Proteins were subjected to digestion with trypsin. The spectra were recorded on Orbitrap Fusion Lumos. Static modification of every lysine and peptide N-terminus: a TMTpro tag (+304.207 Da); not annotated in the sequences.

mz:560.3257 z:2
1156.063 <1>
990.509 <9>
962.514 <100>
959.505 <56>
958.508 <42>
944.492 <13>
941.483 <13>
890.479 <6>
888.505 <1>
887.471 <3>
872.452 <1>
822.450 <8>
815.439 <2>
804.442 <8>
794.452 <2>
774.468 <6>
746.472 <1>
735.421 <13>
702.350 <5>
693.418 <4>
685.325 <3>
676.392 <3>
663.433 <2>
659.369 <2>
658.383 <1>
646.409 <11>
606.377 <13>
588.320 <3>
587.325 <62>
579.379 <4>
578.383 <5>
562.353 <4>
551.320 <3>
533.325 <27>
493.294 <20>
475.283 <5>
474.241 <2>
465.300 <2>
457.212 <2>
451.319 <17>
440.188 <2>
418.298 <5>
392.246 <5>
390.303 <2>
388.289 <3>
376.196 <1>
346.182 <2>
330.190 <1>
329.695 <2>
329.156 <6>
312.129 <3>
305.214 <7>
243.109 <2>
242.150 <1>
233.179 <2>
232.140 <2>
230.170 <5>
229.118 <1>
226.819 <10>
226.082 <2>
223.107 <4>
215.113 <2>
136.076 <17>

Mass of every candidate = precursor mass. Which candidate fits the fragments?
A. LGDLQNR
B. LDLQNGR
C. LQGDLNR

B, sequence LDLQNGR. Count of matched b and y ions: 2 for A, 10 for B and 2 for C.

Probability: 0.99
Annotation: y2-NH3 215.113, y2 232.140, tag ion 305.214, y3-NH3 329.156, y3 346.182, a1 390.303, b1 418.298, y4-NH3 457.212, y4 474.241, b2 533.325, prec-H2O++ 551.320, y5 587.325, b3 646.409, y6-NH3 685.325, y6 702.350, a4 746.472, b4 774.468, b5 888.505